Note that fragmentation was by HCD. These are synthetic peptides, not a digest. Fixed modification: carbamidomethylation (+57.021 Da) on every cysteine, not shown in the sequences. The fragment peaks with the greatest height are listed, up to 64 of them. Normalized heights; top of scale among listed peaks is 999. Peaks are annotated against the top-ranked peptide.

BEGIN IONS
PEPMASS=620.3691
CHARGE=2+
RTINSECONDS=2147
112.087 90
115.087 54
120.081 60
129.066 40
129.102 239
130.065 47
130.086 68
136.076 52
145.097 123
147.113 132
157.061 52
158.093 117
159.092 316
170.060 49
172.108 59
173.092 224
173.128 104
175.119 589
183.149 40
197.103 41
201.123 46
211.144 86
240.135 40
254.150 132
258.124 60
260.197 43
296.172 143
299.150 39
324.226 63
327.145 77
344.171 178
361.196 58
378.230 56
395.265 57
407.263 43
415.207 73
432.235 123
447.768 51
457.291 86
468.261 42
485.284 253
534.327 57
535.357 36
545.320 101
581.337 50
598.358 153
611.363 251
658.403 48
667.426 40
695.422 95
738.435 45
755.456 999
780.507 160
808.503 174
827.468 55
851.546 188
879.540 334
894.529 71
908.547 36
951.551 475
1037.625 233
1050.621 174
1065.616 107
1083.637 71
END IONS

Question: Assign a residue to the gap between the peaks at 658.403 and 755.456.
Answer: The gap comes to 97.053. The residue that fits is proline (P), residue mass 97.053.

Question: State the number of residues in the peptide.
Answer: 11 residues long.

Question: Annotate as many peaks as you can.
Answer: 175.119 y1 +R | 361.196 y2 +W | 432.235 y3 +A | 545.320 y4 +I | 658.403 y5 +L | 755.456 y6 +P | 378.230 y6^2 | 534.327 y9^2 +VGR | 173.092 b2 +AT | 485.284 b5 +VGR | 695.422 b7 +PL | 808.503 b8 +I | 879.540 b9 +A | 1065.616 b10 +W | 158.093 y1-NH3 | 344.171 y2-NH3 | 415.207 y3-NH3 | 738.435 y6-NH3 | 894.529 y7-NH3 | 447.768 y7-NH3^2 | 951.551 y8-NH3 | 1050.621 y9-NH3 | 254.150 b3-H2O | 145.097 a2 | 457.291 a5 | 667.426 a7 | 780.507 a8 | 851.546 a9 | 1037.625 a10 | 611.363 prec-H2O^2 | 173.128 int(TV-CO) | 183.149 int(PL-CO) | 201.123 int(TV) | 211.144 int(PL) | 258.124 int(AW) | 324.226 int(PLI) | 395.265 int(PLIA) | 112.087 immonium R-NH3 | 159.092 immonium W

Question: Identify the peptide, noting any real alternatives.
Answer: {"ATVGRPLIAWR": 0.99}

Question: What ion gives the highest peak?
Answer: m/z 755.456: y6, the last 6 residues (PLIAWR), charge 1+.

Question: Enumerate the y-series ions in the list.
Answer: y1, y2, y3, y4, y5, y6 and y9.